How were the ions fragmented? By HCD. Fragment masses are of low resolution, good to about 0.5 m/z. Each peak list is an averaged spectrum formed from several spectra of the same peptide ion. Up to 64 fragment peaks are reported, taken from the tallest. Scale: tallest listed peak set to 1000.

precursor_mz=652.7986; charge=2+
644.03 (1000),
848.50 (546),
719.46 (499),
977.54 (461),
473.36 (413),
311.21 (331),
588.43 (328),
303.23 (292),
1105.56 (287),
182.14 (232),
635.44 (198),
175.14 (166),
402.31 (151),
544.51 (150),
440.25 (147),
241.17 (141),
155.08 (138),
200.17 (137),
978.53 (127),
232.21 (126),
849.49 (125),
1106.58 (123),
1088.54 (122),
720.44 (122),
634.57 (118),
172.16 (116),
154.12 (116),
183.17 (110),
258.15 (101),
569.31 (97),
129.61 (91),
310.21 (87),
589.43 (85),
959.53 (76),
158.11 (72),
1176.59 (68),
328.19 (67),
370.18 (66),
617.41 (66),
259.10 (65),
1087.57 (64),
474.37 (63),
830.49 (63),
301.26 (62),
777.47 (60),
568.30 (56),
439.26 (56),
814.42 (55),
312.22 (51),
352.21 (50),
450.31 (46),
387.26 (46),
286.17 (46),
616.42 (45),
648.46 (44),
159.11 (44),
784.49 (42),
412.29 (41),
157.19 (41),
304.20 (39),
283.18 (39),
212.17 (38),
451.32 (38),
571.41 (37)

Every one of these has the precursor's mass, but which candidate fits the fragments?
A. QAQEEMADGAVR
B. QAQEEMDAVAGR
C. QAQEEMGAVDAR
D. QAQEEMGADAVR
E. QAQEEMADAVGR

(B)

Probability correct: 99%
Fragment annotation: y1-18 = 157.19 | y1-17 = 158.11 | a2 = 172.16 | y1 = 175.14 | b2-18 = 182.14 | b2 = 200.17 | y2 = 232.21 | y3-17 = 286.17 | y3 = 303.23 | b3-18 = 310.21 | b3-17 = 311.21 | b3 = 328.19 | y4 = 402.31 | b4-18 = 439.26 | b4-17 = 440.25 | y5 = 473.36 | y5 iso1 = 474.37 | y10-18(2+) = 544.51 | b5-18 = 568.30 | b5-17 = 569.31 | y6-17 = 571.41 | y6 = 588.43 | y6 iso1 = 589.43 | precursor-18(2+) = 644.03 | y7 = 719.46 | y7 iso1 = 720.44 | b7-18 = 814.42 | y8-18 = 830.49 | y8 = 848.50 | y8 iso1 = 849.49 | y9-18 = 959.53 | y9 = 977.54 | y9 iso1 = 978.53 | y10-18 = 1087.57 | y10-17 = 1088.54 | y10 = 1105.56 | y10 iso1 = 1106.58 | y11 = 1176.59